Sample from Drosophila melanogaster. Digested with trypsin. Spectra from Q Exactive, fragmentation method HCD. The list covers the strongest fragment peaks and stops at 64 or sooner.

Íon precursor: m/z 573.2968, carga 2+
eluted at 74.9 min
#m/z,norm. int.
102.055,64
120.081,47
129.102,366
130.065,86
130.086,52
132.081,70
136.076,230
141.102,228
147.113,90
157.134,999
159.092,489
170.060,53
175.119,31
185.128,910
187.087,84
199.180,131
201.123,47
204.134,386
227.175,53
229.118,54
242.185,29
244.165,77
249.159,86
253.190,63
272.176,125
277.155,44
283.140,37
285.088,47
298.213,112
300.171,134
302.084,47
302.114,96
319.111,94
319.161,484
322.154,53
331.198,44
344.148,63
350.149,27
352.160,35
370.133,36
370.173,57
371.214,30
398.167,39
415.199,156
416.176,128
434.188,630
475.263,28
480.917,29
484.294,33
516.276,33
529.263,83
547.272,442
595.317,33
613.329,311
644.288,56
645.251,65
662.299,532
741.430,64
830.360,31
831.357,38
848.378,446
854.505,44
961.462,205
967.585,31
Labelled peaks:
  129.102 y1-H2O+
  130.086 y1-NH3+
  147.113 y1+
  157.134 a2+
  159.092 imm. W
  185.128 b2+
  199.180 internal-LL-CO
  201.123 internal-DL-CO
  204.134 y2+
  227.175 internal-LL
  229.118 internal-DL
  272.176 internal-LW-CO
  298.213 b3+
  300.171 internal-LW
  302.114 internal-WD
  319.161 y3+
  344.148 internal-DLN(deam)
  415.199 internal-LWD
  416.176 y4-H2O+
  434.188 y4+
  484.294 b4+
  529.263 y5-H2O+
  547.272 y5+
  644.288 y6-H2O+
  662.299 y6+
  830.360 y7-H2O+
  831.357 y7-NH3+
  848.378 y7+
  961.462 y8+
Top candidate: ALLWDLN(deam)DGK (firm)
Modified residues: deamidation on N7 | Formula: C52H80N12O17 | Calculated monoisotopic mass: 1144.5764 Da | Precursor mass error: +2.3 ppm | Protein: Small ribosomal subunit protein RACK1 (Rack1, O18640) | Residues: 217-226 | Organism: Drosophila melanogaster | Precursor neutral mass: 1144.579 Da | Stretches of unproven order: A1-L2